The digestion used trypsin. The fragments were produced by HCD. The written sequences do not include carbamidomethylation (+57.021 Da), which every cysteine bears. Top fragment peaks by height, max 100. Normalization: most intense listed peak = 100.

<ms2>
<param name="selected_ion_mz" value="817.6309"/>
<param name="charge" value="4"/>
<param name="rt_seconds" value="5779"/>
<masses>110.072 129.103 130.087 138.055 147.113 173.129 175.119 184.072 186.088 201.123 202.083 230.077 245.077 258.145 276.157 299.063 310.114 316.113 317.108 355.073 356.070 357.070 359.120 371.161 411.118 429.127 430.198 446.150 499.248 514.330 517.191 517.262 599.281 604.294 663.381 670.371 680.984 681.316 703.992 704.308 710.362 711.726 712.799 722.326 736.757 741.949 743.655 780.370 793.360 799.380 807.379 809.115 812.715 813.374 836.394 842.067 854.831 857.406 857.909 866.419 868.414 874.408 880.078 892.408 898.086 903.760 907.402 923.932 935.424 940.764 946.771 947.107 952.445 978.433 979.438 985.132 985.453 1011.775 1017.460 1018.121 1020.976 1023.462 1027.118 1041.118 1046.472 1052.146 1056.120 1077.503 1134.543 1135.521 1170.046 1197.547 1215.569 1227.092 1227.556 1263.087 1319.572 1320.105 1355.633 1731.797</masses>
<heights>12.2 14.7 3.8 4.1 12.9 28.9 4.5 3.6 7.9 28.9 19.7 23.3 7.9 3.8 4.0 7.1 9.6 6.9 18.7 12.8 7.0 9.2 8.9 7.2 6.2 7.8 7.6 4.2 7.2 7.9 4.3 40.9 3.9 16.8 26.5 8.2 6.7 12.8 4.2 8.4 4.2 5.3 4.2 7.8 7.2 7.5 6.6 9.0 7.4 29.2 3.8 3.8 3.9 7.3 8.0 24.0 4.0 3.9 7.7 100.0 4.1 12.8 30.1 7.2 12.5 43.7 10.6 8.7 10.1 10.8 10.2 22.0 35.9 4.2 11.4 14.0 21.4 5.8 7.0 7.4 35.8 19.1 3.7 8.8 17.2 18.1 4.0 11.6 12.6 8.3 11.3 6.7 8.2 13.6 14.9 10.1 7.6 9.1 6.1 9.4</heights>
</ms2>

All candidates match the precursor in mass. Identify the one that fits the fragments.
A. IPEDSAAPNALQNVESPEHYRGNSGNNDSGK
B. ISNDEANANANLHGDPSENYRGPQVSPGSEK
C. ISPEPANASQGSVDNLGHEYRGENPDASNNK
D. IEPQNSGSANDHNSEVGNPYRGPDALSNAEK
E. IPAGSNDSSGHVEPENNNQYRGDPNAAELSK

Candidate B.

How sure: secure, 99%
What each peak is:
  147.113 y1
  276.157 y2
  517.262 y5
  604.294 y6
  866.419 y16++
  923.932 y17++
  952.445 y18++
  1020.976 y19++
  680.984 y19+++
  1077.503 y20++
  1134.543 y21++
  1170.046 y22++
  780.370 y22+++
  1227.092 y23++
  842.067 y24+++
  880.078 y25+++
  903.760 y26+++
  946.771 y27+++
  985.132 y28+++
  1052.146 y30+++
  201.123 b2
  430.198 b4
  1227.556 b12
  1041.118 b30+++
  129.103 y1-H2O
  130.087 y1-NH3
  258.145 y2-H2O
  499.248 y5-H2O
  857.406 y16-H2O++
  857.909 y16-NH3++
  173.129 a2
  813.374 prec-NH3++++
  184.072 int. SN-H2O
  186.088 int. AN
  202.083 int. SN
  230.077 int. ND
  245.077 int. DE
  310.114 int. HGD
  316.113 int. DEA
  317.108 int. SND
  359.120 int. NDE
  446.150 int. SNDE
  110.072 imm(H)
  681.316 y19+++ isotope
  947.107 y27+++ isotope